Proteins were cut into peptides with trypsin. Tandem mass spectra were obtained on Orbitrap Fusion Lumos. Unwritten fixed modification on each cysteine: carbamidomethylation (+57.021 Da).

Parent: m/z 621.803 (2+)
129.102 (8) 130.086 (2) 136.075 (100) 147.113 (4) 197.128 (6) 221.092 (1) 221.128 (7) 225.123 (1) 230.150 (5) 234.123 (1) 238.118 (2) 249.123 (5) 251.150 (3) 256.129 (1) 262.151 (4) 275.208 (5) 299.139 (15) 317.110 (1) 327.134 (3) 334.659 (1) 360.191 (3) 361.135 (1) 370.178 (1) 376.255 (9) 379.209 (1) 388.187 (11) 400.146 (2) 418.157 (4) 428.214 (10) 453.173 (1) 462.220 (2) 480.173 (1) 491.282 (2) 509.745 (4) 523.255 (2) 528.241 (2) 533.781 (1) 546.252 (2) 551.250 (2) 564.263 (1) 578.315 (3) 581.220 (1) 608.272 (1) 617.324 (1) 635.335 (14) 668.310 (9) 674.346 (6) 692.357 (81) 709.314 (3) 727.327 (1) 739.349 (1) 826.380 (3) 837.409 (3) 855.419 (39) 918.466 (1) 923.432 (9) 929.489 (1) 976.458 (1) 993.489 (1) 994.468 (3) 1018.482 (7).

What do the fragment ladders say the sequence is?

Precursor at m/z 621.803 and 2+, hence neutral mass 1241.591 Da.

y series, reading in from the C-terminus, initial value water plus a proton (19.018):
y1 147.113: +128.095 = K
y2 275.208: +128.095 = K
y3 376.255: +101.047 = T
y4 491.282: +115.027 = D
y5 578.315: +87.033 = S
y6 635.335: +57.020 = G
y7 692.357: +57.022 = G
y8 855.419: +163.062 = Y
y9 1018.482: +163.063 = Y
What is left from the last y ion to MH+: 224.12 = unidentified residues

Beginning at a proton (1.007), read the b ions from the N-terminus:
b(n) 225.123: +224.116 = unidentified residues
b(n) 388.187: +163.064 = Y
b(n) 551.250: +163.063 = Y
b(n) 608.272: +57.022 = G

These singly charged ions give only part of the sequence: (224.116 Da)YYGGSDTKK.

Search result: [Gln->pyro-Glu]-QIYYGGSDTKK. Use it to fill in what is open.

- [Gln->pyro-Glu]-QI: calculated 224.116, observed 224.116
Calculated mass 1241.593 Da; observed 1241.591 Da.

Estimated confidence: 0.99
Annotation: y(1)-H2O+ = 129.10, y(1)-NH3+ = 130.09, Imm-Y = 136.08, y(1)+ = 147.11, a(2)+ = 197.13, int. YG = 221.09, b(2)+ = 225.12, int. TK = 230.15, y(2)+ = 275.21, int. YY-CO = 299.14, int. GGSD = 317.11, int. YY = 327.13, a(3)+ = 360.19, int. GSDT = 361.14, b(3)-H2O+ = 370.18, y(3)+ = 376.26, b(3)+ = 388.19, y(8)++ = 428.21, y(4)+ = 491.28, y(9)++ = 509.75, a(4)+ = 523.26, b(4)+ = 551.25, y(5)+ = 578.32, b(5)+ = 608.27, y(6)-H2O+ = 617.32, y(6)+ = 635.34, y(7)-H2O+ = 674.35, y(7)+ = 692.36, y(8)-H2O+ = 837.41, y(8)+ = 855.42, y(9)+ = 1018.48
Probably mixed in: IDKYVTFAPSAPGHDSR, 3+, precursor 620.98. Ions: y(2)+ = 262.15, y(6)+ = 668.31, y(7)+ = 739.35, y(8)+ = 826.38, y(9)+ = 923.43, y(10)+ = 994.47